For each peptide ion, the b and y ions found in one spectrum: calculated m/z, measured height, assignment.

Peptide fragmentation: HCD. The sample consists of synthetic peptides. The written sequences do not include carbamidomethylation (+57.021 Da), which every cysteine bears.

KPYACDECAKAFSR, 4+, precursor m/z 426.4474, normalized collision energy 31
175.12(46) <y1>; 195.11(6) <b3^2>; 226.15(50) <b2>; 262.15(21) <y2>; 304.68(8) <y5^2>;
340.20(12) <y6^2>; 389.22(65) <b3>; 409.22(46) <y3>; 420.21(74) <y7^2>; 460.26(76) <b4>;
480.26(96) <y4>; 484.73(30) <y8^2>; 542.25(100) <y9^2>; 608.35(32) <y5>; 620.29(12) <b5>;
622.26(30) <y10^2>; 657.78(9) <y11^2>; 679.39(34) <y6>; 735.31(12) <b6>; 839.42(16) <y7>

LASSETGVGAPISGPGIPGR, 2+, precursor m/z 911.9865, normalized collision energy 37
175.12(26) <y1>; 185.13(22) <b2>; 232.14(3) <y2>; 272.16(8) <b3>; 329.19(100) <y3>;
442.28(4) <y4>; 488.24(3) <b5>; 499.30(6) <y5>; 596.35(18) <y6>; 653.37(20) <y7>;
740.40(29) <y8>; 950.54(95) <y10>; 1021.58(17) <y11>; 1078.60(87) <y12>; 1177.67(13) <y13>;
1234.69(28) <y14>; 1335.74(21) <y15>

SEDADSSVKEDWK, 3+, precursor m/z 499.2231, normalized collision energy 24
147.11(6) <y1>; 217.08(23) <b2>; 332.11(4) <b3>; 333.19(21) <y2>; 403.15(1) <b4>;
446.23(1) <y7^2>; 448.22(1) <y3>; 489.75(8) <y8^2>; 547.26(6) <y9^2>; 577.26(1) <y4>;
582.24(1) <b11^2>; 582.78(11) <y10^2>; 640.29(100) <y11^2>; 704.82(7) <y12^2>; 804.43(1) <y6>;
891.46(1) <y7>; 978.49(1) <y8>; 1093.52(1) <y9>

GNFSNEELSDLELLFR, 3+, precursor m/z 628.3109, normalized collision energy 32
172.07(84) <b2>; 175.12(86) <y1>; 274.68(11) <y4^2>; 322.19(57) <y2>; 435.27(77) <y3>;
548.36(100) <y4>; 677.40(66) <y5>; 790.48(43) <y6>; 992.54(28) <y8>; 1105.63(52) <y9>;
1234.67(22) <y10>

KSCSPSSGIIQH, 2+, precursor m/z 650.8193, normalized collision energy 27
156.08(100) <y1>; 216.13(6) <b2>; 284.14(22) <y2>; 376.16(4) <b3>; 397.22(16) <y3>;
419.72(2) <y8^2>; 452.71(4) <b9^2>; 463.20(8) <b4>; 509.26(4) <b10^2>; 510.30(1) <y4>;
543.26(3) <y10^2>; 560.25(1) <b5>; 567.32(4) <y5>; 573.28(2) <b11^2>; 586.77(1) <y11^2>;
647.28(2) <b6>; 654.36(3) <y6>; 734.31(2) <b7>; 741.39(3) <y7>; 791.34(7) <b8>;
838.44(26) <y8>; 904.42(32) <b9>; 925.47(10) <y9>; 1017.50(39) <b10>; 1085.50(8) <y10>;
1145.56(46) <b11>; 1172.54(17) <y11>

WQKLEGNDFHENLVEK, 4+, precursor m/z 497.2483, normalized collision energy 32
147.11(70) <y1>; 222.12(12) <b3^2>; 276.16(51) <y2>; 315.15(10) <b2>; 375.22(23) <y3>;
434.73(58) <y7^2>; 488.31(11) <y4>; 508.26(100) <y8^2>; 515.25(6) <y13^3>; 556.32(5) <b4>;
557.95(11) <y14^3>; 565.78(21) <y9^2>; 600.64(10) <y15^3>; 602.35(24) <y5>; 622.80(15) <y10^2>;
628.30(5) <b10^2>; 651.31(96) <y11^2>; 715.83(55) <y12^2>; 731.39(52) <y6>; 749.84(15) <b12^2>;
772.37(74) <y13^2>; 806.38(9) <b13^2>; 868.45(23) <y7>; 971.46(4) <b8>; 1015.52(7) <y8>;
1130.55(2) <y9>; 1244.59(2) <y10>; 1301.61(4) <y11>

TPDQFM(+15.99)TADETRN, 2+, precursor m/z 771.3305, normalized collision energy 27
133.06(4) <y1>; 199.11(19) <b2>; 289.16(10) <y2>; 314.13(27) <b3>; 390.21(36) <y3>;
442.19(42) <b4>; 477.20(1) <y8^2>; 519.25(32) <y4>; 550.74(6) <y9^2>; 589.26(25) <b5>;
614.77(7) <y10^2>; 634.28(33) <y5>; 672.28(13) <y11^2>; 705.30(62) <b12^2>; 705.32(62) <y6>;
720.81(100) <y12^2>; 736.30(11) <b6>; 806.36(55) <y7>; 837.34(5) <b7>; 908.38(5) <b8>;
953.40(44) <y8>; 1023.41(8) <b9>; 1100.47(42) <y9>; 1152.45(6) <b10>; 1228.53(11) <y10>;
1253.50(1) <b11>; 1343.55(18) <y11>; 1440.61(1) <y12>

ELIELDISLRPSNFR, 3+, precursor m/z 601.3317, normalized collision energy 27
175.12(3) <y1>; 243.13(26) <b2>; 322.19(5) <y2>; 356.22(3) <b3>; 445.25(4) <y7^2>;
488.77(12) <y8^2>; 545.31(23) <y9^2>; 591.84(6) <b10^2>; 602.83(39) <y10^2>; 620.32(3) <y5>;
659.37(55) <y11^2>; 723.89(100) <y12^2>; 780.43(63) <y13^2>; 836.97(3) <y14^2>